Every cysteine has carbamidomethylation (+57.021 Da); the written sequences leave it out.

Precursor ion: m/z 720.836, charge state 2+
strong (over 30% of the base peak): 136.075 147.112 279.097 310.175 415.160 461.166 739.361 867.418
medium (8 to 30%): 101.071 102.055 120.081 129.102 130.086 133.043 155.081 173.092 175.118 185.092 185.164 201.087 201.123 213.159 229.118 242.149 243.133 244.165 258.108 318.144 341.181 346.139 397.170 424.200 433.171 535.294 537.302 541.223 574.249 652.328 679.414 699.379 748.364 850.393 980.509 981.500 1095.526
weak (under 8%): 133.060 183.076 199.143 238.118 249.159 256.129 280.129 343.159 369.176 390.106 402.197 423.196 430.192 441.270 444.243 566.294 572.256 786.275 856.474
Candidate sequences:
#1 (-17.03)-QAYDLQSDNIYK (prob. 50%)
#2 (-17.03)-QAYDLQSDNLYK (prob. 50%)
The sequence fits with Ile and with Leu.
Measured neutral mass: 1439.657 Da
What each peak is (first sequence): b_4 461.17; imm. Y 136.08; y_6 739.36; y_2 310.18; int(YD) 279.10; y_7 867.42; y_1 147.11; b_3 346.14; y_7-NH3 850.39; y_1-H2O 129.10; int(DL-CO) 201.12; y_1-NH3 130.09; a_3 318.14; b_5 574.25; y_8 980.51; imm. Q 101.07; y_5 652.33; int(DL) 229.12; int(LQ) 242.15; y_4 537.30; a_4 433.17; y_9 1095.53; a_2 155.08; int(SDNI) 430.19; int(DNI) 343.16; b_2 183.08

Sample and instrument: The sample was taken from Homo sapiens. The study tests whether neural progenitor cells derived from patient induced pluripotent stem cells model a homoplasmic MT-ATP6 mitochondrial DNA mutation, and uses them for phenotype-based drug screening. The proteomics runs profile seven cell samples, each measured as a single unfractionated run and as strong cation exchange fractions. The sample: method: strong cation exchange fractionation; extract: strong cation exchange peptide fraction; fraction: SCX fraction 2. Protease: trypsin. Which fragmentation method? HCD.